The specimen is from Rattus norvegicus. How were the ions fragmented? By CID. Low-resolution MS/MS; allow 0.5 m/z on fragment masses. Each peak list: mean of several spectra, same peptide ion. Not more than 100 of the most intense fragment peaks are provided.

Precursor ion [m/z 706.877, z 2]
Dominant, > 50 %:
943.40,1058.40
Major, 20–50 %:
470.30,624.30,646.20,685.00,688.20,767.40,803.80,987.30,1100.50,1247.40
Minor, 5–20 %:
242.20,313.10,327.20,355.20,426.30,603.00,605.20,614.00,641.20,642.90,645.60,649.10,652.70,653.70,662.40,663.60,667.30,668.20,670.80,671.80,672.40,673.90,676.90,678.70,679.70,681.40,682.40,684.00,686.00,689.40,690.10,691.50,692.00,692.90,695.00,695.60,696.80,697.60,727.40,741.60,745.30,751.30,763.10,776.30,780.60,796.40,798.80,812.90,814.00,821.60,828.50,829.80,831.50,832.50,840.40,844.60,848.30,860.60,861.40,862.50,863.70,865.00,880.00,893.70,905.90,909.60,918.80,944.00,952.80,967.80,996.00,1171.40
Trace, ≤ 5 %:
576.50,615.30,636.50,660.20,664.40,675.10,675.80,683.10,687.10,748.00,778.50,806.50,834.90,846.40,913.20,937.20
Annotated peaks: 313.10 [y2] | 426.30 [y3] | 646.20 [y5] | 745.30 [y6] | 846.40 [y7] | 943.40 [y8] | 1058.40 [y9] | 1171.40 [y10] | 242.20 [b3] | 355.20 [b4] | 470.30 [b5] | 668.20 [b7] | 767.40 [b8] | 987.30 [b10] | 1100.50 [b11] | 1247.40 [b12] | 806.50 [b9-H2O] | 327.20 [a4] | 796.40 [a9]
Interpretation: GIALDPTVGYLFF 0.99
Molecular formula: C70H101N13O18
Backbone bonds with an ion: 9 of 12
Protein match: Low-density lipoprotein receptor-related protein 2 (Lrp2, P98158)
Species: Rattus norvegicus